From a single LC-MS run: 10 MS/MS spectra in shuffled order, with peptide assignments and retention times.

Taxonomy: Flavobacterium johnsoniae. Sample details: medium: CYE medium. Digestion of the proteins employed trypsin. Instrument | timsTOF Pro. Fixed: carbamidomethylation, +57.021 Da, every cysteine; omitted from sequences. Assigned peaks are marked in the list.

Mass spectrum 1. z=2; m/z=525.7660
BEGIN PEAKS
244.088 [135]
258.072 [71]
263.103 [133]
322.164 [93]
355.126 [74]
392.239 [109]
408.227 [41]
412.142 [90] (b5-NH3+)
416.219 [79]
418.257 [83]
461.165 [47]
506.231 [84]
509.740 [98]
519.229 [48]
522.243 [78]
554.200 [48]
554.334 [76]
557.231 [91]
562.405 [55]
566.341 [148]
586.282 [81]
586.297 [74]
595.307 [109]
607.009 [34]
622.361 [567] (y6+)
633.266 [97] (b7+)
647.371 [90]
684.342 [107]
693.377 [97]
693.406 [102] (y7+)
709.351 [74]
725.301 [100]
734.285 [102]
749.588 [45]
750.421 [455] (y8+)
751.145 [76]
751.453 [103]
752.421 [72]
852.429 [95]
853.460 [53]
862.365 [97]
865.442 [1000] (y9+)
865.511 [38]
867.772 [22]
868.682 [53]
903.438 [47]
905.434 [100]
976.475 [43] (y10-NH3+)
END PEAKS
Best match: GQDGAGFASIK (confident, 99%)
Eluted at 29.4 min

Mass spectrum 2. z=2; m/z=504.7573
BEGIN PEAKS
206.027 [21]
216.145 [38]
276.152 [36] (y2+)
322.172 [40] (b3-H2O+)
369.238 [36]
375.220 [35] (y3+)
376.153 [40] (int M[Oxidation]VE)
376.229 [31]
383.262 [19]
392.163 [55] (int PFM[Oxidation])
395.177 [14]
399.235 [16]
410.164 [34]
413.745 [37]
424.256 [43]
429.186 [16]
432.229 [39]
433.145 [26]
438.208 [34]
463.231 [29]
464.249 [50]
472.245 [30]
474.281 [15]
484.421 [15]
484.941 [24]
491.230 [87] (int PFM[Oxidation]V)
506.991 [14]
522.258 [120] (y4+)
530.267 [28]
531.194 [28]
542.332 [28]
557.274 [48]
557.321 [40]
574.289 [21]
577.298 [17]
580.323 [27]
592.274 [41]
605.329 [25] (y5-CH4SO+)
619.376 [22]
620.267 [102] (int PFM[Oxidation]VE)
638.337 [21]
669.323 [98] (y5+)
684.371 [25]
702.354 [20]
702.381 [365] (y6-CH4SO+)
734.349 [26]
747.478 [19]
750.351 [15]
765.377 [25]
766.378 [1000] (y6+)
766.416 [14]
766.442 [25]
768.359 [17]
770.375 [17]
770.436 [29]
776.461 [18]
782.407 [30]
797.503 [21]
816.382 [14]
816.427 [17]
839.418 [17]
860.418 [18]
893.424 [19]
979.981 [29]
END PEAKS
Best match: ELPFM[Oxidation]VEK (confident, 99%)
Eluted at 57.5 min

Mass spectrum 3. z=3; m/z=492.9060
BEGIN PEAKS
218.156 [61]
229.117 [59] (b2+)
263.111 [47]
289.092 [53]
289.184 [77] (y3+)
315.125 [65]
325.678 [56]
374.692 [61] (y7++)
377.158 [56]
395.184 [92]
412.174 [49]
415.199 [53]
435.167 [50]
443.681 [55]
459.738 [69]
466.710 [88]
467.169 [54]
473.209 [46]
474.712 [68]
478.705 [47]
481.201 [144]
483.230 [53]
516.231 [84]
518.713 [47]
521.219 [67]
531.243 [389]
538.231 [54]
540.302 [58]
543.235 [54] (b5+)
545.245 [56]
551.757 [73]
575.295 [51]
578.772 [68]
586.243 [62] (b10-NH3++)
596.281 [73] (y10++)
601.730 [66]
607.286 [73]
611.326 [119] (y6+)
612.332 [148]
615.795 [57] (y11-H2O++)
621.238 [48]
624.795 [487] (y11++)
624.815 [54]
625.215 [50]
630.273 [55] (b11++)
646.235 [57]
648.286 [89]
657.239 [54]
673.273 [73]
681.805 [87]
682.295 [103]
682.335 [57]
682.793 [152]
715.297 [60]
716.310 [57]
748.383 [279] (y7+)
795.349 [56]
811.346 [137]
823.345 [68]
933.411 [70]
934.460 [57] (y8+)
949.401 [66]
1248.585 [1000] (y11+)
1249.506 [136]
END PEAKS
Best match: DLGQEWHANHAAK (confident, 99%)
Eluted at 18.2 min

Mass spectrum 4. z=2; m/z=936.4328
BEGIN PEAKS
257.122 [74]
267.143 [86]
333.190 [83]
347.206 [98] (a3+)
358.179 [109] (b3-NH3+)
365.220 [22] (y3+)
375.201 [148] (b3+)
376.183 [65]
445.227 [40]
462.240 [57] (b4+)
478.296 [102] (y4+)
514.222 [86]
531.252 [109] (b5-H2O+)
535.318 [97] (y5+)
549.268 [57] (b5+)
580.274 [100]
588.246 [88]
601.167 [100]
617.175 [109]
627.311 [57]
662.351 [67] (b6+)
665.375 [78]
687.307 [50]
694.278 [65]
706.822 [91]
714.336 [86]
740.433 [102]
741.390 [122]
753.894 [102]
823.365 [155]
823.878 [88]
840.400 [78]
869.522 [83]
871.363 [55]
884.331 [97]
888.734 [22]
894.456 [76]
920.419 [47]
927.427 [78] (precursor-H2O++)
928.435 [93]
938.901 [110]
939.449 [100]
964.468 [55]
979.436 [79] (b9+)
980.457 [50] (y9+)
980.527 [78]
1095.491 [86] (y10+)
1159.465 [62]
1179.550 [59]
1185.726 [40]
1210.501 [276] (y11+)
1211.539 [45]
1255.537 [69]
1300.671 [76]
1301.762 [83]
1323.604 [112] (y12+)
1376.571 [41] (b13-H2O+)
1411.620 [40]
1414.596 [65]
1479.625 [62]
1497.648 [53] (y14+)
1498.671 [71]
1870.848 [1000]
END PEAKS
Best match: NLFSSIDDSDNEGIAFK (confident, 99%)
Eluted at 73.6 min

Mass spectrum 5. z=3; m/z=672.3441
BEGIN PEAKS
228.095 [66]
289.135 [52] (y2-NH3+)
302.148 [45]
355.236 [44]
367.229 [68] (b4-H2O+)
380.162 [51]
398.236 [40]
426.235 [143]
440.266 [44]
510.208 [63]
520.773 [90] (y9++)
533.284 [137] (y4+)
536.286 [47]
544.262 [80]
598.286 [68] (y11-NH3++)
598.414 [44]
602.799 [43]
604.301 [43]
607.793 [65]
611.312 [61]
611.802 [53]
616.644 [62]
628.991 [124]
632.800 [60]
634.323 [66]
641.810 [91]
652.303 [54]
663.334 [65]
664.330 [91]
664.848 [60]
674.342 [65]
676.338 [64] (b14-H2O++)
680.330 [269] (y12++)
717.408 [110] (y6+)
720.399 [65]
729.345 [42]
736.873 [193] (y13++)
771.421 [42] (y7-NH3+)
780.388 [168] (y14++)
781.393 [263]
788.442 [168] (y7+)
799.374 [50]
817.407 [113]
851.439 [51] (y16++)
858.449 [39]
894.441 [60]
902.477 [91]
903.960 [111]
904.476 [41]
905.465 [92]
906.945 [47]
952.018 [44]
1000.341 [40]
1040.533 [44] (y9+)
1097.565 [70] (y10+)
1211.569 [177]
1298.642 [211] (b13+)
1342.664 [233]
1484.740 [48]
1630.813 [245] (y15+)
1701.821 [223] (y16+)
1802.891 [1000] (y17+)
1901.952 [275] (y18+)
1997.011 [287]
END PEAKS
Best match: IVTAASLFDGHDAAINIMR (probable, 90%)
Eluted at 74.8 min

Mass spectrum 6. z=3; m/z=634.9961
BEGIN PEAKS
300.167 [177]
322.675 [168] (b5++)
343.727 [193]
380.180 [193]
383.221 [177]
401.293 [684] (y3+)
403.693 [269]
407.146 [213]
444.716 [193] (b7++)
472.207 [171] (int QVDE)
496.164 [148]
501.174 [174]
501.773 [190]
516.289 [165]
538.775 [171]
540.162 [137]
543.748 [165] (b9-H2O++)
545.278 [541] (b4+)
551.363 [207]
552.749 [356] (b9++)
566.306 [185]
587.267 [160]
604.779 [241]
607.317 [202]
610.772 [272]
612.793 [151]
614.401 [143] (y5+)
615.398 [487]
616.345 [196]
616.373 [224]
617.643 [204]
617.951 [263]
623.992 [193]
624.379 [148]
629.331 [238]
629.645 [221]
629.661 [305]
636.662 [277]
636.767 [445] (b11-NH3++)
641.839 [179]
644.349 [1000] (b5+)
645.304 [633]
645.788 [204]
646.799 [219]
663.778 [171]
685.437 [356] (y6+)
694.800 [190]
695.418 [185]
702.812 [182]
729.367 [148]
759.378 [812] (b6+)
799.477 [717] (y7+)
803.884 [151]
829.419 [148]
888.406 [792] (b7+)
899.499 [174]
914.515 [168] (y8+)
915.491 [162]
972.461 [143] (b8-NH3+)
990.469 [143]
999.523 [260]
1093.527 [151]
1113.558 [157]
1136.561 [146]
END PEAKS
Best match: RPYQVDETDNANVLLR (confident, 99%)
Eluted at 48.8 min

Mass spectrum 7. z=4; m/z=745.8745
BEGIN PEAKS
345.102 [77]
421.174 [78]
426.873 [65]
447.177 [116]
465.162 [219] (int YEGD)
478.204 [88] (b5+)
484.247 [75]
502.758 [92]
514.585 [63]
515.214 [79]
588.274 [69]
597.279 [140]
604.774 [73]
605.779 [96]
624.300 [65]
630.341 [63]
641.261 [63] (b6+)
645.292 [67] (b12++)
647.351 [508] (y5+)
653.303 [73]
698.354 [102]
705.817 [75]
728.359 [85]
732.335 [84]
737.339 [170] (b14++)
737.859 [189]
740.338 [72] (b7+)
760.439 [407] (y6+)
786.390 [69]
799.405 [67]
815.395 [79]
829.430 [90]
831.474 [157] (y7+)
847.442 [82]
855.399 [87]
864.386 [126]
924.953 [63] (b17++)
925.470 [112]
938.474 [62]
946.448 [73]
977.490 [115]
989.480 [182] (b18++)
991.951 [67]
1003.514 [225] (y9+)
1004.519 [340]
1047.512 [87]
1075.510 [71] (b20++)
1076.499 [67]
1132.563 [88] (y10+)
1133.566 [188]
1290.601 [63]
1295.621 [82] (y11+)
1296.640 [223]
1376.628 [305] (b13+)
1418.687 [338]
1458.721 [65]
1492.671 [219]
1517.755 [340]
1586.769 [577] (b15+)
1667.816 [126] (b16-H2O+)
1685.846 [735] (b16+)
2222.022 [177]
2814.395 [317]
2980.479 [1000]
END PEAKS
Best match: APHDGYVINANHSPIVYEGDAIYHISK (confident, 99%)
Eluted at 61.2 min

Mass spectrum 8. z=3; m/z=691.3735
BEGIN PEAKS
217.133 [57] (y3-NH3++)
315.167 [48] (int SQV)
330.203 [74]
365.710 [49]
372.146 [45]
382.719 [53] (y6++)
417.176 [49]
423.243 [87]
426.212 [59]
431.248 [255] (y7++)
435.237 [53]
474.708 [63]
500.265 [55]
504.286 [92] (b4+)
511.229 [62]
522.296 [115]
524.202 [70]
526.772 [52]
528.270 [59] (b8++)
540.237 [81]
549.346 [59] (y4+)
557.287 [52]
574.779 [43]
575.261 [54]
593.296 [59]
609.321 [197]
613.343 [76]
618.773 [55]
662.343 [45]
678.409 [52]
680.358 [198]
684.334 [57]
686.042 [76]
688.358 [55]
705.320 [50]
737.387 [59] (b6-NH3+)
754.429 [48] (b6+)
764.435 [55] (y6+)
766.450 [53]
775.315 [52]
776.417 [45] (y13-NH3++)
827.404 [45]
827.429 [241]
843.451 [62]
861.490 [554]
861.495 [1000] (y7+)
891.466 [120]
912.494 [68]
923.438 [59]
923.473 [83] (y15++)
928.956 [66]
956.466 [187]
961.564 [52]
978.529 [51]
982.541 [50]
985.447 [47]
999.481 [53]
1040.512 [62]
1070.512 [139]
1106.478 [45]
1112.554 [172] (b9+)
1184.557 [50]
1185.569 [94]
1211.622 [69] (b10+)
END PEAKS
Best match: ILYNHLWDGVPSQVFKR (confident, 99%)
Eluted at 71.2 min

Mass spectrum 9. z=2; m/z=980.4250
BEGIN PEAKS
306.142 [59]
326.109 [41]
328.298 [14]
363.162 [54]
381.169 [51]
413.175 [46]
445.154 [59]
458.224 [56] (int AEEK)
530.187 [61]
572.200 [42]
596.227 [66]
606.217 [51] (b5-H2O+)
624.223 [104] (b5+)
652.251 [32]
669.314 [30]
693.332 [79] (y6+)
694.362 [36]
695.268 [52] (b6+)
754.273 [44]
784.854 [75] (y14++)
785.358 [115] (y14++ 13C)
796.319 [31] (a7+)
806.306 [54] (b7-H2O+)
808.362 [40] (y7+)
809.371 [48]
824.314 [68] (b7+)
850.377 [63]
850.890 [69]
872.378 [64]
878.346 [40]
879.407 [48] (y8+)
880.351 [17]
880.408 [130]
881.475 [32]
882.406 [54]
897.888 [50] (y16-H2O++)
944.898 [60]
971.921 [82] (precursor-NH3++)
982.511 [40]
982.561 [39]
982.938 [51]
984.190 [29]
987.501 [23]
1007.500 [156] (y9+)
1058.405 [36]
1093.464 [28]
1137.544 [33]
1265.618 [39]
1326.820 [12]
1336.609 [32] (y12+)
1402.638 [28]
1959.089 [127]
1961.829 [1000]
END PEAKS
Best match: FDEMTAEEKADMFNGPK (confident, 99%)
Eluted at 51.9 min

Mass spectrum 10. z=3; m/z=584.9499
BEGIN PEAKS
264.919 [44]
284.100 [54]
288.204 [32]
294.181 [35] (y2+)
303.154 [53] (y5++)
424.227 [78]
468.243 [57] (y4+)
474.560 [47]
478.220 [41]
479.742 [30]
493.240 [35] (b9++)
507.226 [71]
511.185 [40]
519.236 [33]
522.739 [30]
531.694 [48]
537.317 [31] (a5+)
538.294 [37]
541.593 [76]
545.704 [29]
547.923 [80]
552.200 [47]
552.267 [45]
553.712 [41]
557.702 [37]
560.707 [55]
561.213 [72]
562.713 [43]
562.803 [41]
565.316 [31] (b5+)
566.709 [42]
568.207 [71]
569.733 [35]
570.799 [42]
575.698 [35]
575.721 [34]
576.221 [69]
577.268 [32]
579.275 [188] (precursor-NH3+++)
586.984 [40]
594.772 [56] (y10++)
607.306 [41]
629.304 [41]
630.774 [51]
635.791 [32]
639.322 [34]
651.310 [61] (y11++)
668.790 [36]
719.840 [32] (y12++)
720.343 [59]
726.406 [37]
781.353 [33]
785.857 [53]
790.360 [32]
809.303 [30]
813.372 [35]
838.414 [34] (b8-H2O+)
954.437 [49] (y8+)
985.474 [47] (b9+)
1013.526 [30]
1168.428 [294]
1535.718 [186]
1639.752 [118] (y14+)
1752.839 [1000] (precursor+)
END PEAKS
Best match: LSNHIFSGEYHSSFK (confident, 99%)
Eluted at 40.3 min